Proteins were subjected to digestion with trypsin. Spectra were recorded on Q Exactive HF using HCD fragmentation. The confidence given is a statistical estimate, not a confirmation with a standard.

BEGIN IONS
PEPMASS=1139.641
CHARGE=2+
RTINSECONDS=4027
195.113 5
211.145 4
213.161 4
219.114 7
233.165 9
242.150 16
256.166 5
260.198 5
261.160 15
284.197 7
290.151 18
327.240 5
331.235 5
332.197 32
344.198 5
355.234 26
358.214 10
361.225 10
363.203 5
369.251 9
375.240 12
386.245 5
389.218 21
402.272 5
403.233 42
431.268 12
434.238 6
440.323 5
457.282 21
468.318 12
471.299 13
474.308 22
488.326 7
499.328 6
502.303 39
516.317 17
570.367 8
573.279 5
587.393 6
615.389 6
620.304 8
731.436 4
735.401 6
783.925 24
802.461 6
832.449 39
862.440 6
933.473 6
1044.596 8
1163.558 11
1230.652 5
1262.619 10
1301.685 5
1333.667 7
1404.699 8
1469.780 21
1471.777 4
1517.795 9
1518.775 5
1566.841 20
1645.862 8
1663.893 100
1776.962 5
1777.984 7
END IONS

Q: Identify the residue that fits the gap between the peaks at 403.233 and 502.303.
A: Here the gap is 99.070, a match for valine (V) with its residue mass of 99.068.

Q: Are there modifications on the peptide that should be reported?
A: None.

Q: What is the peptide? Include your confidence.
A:
1. LFAAVLPPPAAADELATEVAALK - 99%

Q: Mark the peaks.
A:
  195.11 int(PP)
  211.15 int(LP)
  213.16 int(VL)
  219.11 int(FA)
  233.17 a2
  242.15 int(AAV)
  256.17 int(AAL)
  260.20 y2
  261.16 b2
  284.20 int(AVL)
  290.15 int(FAA)
  331.24 y3
  332.20 b3
  355.23 int(AAVL)
  363.20 int(PPPA)
  375.24 a4
  389.22 int(FAAV)
  402.27 y4
  403.23 b4
  434.24 int(PPPAA)
  474.31 a5
  502.30 b5
  587.39 a6
  615.39 b6
  731.44 y7
  735.40 y15^2
  783.93 y16^2
  802.46 y8
  832.45 y17^2
  1044.60 y10
  1230.65 y12
  1301.69 y13
  1469.78 y15
  1566.84 y16
  1663.89 y17
  1776.96 y18

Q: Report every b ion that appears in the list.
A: b2, b3, b4, b5 and b6.